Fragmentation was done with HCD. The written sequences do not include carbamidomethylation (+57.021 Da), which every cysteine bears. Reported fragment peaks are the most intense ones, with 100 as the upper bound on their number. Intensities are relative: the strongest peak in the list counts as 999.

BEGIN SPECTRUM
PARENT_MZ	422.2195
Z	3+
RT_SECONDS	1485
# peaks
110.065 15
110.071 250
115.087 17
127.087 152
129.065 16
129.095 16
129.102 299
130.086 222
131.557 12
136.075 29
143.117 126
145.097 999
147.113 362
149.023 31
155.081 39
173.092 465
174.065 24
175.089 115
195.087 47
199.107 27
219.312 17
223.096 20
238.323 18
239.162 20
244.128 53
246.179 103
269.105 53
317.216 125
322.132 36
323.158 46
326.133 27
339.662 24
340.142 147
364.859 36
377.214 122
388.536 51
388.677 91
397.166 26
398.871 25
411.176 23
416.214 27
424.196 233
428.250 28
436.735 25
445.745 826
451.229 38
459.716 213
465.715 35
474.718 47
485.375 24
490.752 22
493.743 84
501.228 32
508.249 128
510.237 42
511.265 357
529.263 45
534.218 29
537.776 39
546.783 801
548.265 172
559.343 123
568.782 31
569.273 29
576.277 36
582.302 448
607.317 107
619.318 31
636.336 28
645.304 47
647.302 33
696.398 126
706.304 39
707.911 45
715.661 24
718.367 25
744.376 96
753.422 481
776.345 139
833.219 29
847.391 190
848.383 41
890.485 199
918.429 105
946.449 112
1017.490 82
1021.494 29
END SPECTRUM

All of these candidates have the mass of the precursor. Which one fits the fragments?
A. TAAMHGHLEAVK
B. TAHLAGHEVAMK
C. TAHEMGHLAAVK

A = TAAMHGHLEAVK.

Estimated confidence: 99%
Matched peaks:
* 147.113 = y1
* 246.179 = y2
* 317.216 = y3
* 559.343 = y5
* 696.398 = y6
* 753.422 = y7
* 377.214 = y7(2+)
* 890.485 = y8
* 445.745 = y8(2+)
* 511.265 = y9(2+)
* 546.783 = y10(2+)
* 364.859 = y10(3+)
* 582.302 = y11(2+)
* 388.536 = y11(3+)
* 173.092 = b2
* 244.128 = b3
* 706.304 = b7
* 474.718 = b9(2+)
* 510.237 = b10(2+)
* 129.102 = y1-H2O
* 130.086 = y1-NH3
* 428.250 = y4-H2O
* 436.735 = y8-H2O(2+)
* 537.776 = y10-H2O(2+)
* 155.081 = b2-H2O
* 465.715 = b9-H2O(2+)
* 501.228 = b10-H2O(2+)
* 145.097 = a2
* 416.214 = p-H2O(3+)
* 195.087 = internal HG
* 269.105 = internal MH
* 340.142 = internal AMH
* 397.166 = internal AMHG
* 411.176 = internal AAMH
* 451.229 = internal HLEA
* 110.071 = imm H